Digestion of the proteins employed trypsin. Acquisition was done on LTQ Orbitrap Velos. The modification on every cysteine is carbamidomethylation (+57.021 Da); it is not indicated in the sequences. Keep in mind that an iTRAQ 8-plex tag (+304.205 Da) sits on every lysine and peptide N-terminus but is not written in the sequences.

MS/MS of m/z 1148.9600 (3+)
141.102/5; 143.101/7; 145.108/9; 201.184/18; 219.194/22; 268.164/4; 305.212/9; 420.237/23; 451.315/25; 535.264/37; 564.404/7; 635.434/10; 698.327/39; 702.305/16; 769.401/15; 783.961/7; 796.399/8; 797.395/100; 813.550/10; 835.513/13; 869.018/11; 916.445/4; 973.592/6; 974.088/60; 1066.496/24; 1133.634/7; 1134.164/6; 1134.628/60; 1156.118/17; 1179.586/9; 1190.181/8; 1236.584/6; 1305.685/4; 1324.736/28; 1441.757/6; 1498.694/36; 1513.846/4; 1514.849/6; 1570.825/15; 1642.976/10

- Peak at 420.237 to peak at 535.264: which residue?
  Delta = 115.027; match: aspartate (D) (residue mass 115.027).

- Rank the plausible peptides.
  {"DDYVPGDIGFDPLGLKPSDAQ(deam)ALK": 0.98}

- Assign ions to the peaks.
  * 451.315 = y(1)
* 564.404 = y(2)
* 635.434 = y(3)
* 835.513 = y(5)
* 1134.628 = y(8)
* 783.961 = y(9)^2
* 869.018 = y(11)^2
* 974.088 = y(13)^2
* 1133.634 = y(16)^2
* 1190.181 = y(17)^2
* 1324.736 = y(20)^2
* 420.237 = b(1)
* 535.264 = b(2)
* 698.327 = b(3)
* 797.395 = b(4)
* 1066.496 = b(7)
* 1179.586 = b(8)
* 1236.584 = b(9)
* 1498.694 = b(11)
* 1156.118 = b(16)^2
* 1305.685 = b(19)^2
* 769.401 = a(4)
* 268.164 = internal-PLG
* 813.550 = internal-PLGLK
* 305.212 = intact tag

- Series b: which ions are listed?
  b1, b2, b3, b4, b7, b8, b9, b11, b16 and b19.

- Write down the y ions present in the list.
  y1, y2, y3, y5, y8, y9, y11, y13, y16, y17 and y20.

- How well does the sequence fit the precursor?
  Theory gives m/z 1148.9604; the error is then -0.3 ppm.